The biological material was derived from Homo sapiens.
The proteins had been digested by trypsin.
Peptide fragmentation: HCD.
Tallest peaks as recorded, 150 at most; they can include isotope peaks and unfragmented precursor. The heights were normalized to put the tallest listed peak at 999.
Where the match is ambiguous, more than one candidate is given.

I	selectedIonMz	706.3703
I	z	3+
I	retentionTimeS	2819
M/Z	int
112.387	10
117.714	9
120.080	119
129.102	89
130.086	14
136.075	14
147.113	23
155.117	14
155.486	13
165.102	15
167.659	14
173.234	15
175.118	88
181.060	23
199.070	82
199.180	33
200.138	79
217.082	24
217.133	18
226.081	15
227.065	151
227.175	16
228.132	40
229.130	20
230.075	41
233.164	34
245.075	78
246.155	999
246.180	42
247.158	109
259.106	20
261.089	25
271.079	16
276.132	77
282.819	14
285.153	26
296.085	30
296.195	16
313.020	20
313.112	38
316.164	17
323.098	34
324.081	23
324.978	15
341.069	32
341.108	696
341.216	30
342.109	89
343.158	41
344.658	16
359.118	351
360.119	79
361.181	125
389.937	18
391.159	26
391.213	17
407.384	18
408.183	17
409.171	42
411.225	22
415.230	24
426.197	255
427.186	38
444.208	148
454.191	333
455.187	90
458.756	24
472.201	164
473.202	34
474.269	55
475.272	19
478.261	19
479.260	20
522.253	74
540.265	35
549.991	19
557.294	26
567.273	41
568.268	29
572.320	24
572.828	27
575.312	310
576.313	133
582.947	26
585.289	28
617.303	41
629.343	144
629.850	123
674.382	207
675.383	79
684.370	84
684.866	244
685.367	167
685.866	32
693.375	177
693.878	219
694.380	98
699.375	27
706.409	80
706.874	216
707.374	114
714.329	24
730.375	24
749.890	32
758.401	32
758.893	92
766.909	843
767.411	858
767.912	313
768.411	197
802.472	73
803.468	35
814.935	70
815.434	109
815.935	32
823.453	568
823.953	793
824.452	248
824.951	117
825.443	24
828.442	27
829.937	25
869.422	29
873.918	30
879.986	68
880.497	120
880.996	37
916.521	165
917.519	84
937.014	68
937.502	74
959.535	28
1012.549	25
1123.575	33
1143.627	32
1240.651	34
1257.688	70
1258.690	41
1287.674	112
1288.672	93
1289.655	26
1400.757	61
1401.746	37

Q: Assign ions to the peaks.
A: 175.118 (y1), 246.155 (y2), 361.181 (y3), 474.269 (y4), 575.312 (y5), 674.382 (y6), 802.472 (y7), 916.521 (y8), 458.756 (y8^2), 1143.627 (y10), 572.320 (y10^2), 1257.688 (y11), 629.343 (y11^2), 693.375 (y12^2), 766.909 (y13^2), 823.453 (y14^2), 879.986 (y15^2), 937.014 (y16^2), 245.075 (b2), 359.118 (b3), 472.201 (b4), 585.289 (b5), 229.130 (y2-NH3), 557.294 (y5-H2O), 1240.651 (y11-NH3), 684.370 (y12-H2O^2), 684.866 (y12-NH3^2), 758.401 (y13-NH3^2), 814.935 (y14-NH3^2), 227.065 (b2-H2O), 341.108 (b3-H2O), 454.191 (b4-H2O), 567.273 (b5-H2O), 568.268 (b5-NH3), 217.082 (a2), 444.208 (a4), 199.180 (int(LL-CO)), 200.138 (int(NL-CO)), 227.175 (int(LL)), 228.132 (int(NL)), 230.075 (int(DN)), 276.132 (int(FQ)), 341.216 (int(NLL)), 343.158 (int(DNL)), 120.080 (immonium F), 247.158 (y2 M+1), 342.109 (b3-H2O M+1), 360.119 (b3 M+1), 473.202 (b4 M+1), 475.272 (y4 M+1), 576.313 (y5 M+1), 629.850 (y11^2 M+1), 675.383 (y6 M+1), 685.367 (y12-NH3^2 M+1), 685.866 (y12-NH3^2 M+2), 693.878 (y12^2 M+1), 694.380 (y12^2 M+2), 767.411 (y13^2 M+1), 767.912 (y13^2 M+2), 768.411 (y13^2 M+3), 803.468 (y7 M+1), 815.434 (y14-NH3^2 M+1), 815.935 (y14-NH3^2 M+2), 823.953 (y14^2 M+1), 824.452 (y14^2 M+2), 824.951 (y14^2 M+3), 917.519 (y8 M+1), 1258.690 (y11 M+1)

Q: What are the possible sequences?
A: EDNLLFQNNLNKVTIDAR (99%)

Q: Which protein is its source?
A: MORC family CW-type zinc finger protein 1 (MORC1, Q86VD1), residues 953 to 970.

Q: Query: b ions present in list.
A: b2, b3, b4 and b5.

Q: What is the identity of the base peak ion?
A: The peak at m/z 246.155 is assigned to y2, which represents the last 2 residues (AR), charge 1+.